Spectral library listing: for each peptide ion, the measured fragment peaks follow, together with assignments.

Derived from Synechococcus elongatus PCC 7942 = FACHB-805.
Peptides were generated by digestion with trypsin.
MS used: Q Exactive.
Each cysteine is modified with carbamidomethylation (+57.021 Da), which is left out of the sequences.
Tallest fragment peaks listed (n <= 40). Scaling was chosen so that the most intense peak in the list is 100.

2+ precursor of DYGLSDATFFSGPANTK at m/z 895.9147
120.08 → 12 = imm(F)
129.10 → 6 = y1-H2O+
136.08 → 25 = imm(Y)
143.12 → 17 = int(GL-CO)
147.11 → 7 = y1+
155.08 → 4 = int(GP)
171.11 → 11 = int(GL)
203.07 → 4 = int(SD)
248.16 → 11 = y2+
251.10 → 93 = a2+
258.14 → 10 = int(GLS)
274.10 → 5 = int(SDA)
279.10 → 71 = b2+
283.14 → 9 = int(PAN)
318.11 → 5 = b3-H2O+
336.12 → 100 = b3+
340.16 → 4 = int(GPAN)
345.18 → 9 = y3-NH3+
355.16 → 4
357.14 → 6
362.20 → 17 = y3+
421.21 → 6 = a4+
449.20 → 6 = b4+
513.27 → 8 = y5-NH3+
530.29 → 30 = y5+
536.23 → 4 = b5+
569.30 → 6 = y6-H2O+
570.29 → 7 = y6-NH3+
587.31 → 39 = y6+
656.34 → 5 = y7-H2O+
657.32 → 6 = y7-NH3+
674.35 → 41 = y7+
821.41 → 31 = y8+
942.50 → 7
968.48 → 24 = y9+
1069.53 → 19 = y10+
1140.57 → 11 = y11+
1255.59 → 10 = y12+
1325.62 → 4
1342.63 → 23 = y13+
Estimated probability: 99%

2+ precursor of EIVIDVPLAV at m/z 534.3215
118.09 → 100 = y1+
120.08 → 16
129.07 → 7
143.12 → 26
167.06 → 11
183.15 → 59 = int(PL-CO)
185.16 → 13 = int(IV-CO)
187.11 → 8 = int(DV-CO)
189.12 → 80 = y2+
197.13 → 27 = int(VP)
211.14 → 53 = int(PL)
213.16 → 17 = int(IV)
215.10 → 8 = int(DV)
215.14 → 86 = a2+
225.04 → 18
225.12 → 10 = b2-H2O+
229.12 → 14 = int(ID)
239.09 → 16
243.13 → 59 = b2+
263.14 → 19
282.18 → 31 = int(PLA)
296.20 → 8
312.15 → 8 = int(DVP)
324.19 → 27 = b3-H2O+
328.19 → 75 = int(VID)
340.19 → 13
342.20 → 41 = b3+
344.14 → 17
399.26 → 27 = y4+
411.22 → 10
425.24 → 10 = int(IDVP)
427.25 → 9 = int(VIDV)
437.28 → 14 = b4-H2O+
441.27 → 8 = int(IVID)
457.23 → 23
524.31 → 10
552.30 → 33 = b5-H2O+
556.30 → 27
570.31 → 33 = b5+
669.38 → 18 = b6+
Estimated probability: 99%